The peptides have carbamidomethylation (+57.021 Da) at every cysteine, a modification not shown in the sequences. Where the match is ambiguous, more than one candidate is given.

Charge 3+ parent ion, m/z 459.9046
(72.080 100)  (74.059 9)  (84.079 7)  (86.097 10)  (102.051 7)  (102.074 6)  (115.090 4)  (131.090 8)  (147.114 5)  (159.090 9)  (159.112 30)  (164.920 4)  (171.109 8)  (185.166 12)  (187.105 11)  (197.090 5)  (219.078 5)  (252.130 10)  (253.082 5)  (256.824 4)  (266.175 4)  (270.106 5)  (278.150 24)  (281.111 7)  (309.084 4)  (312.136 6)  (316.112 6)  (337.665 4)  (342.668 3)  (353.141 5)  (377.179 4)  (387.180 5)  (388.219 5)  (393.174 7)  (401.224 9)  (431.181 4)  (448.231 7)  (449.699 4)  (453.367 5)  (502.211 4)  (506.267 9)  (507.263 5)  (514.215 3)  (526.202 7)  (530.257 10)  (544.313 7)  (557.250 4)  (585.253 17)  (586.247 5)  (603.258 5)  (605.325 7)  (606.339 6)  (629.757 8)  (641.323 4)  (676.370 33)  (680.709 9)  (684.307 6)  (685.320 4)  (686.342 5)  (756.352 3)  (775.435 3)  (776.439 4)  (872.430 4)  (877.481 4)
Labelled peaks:
mz,ion
72.080,imm V
74.059,y1 2+
84.079,imm K-NH3
86.097,imm L/I
147.114,y1
159.112,a2
187.105,b2
197.090,y3 2+
278.150,y2
316.112,internal EDA
388.219,y7 2+
393.174,y3
431.181,b4
502.211,b5
506.267,y4
585.253,b6-H2O
603.258,b6
605.325,y5
676.370,y6
684.307,b7-H2O
775.435,y7
872.430,b9
Peptide: SVEDATVAVLDMK
Certainty: confident, 99%
Modifications: none
Monoisotopic mass: 1376.6857 Da
Mass error: +4.5 ppm
Bond coverage: 10 of 12
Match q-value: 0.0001
Neutral mass: 1376.692 Da
Order not shown by the fragments: S1-V2, E3-D4

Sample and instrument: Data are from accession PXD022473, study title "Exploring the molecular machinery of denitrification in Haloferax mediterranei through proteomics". Origin (species): Haloferax mediterranei ATCC 33500. Sample details: strain: R-4 (ATCC 33500); material: membrane fraction (detergent micelles); genotype: wild type; treatment: anaerobic with 50 mM nitrate (denitrifying); time: 6 days anaerobic incubation; medium: 20% salt water with 0.5% yeast extract; extract: Triton X-100 solubilised membrane proteins; method: reversed-phase peptide LC, positive ESI QTOF, Auto MS/MS. Enzyme: trypsin. Fragmentation technique: CID.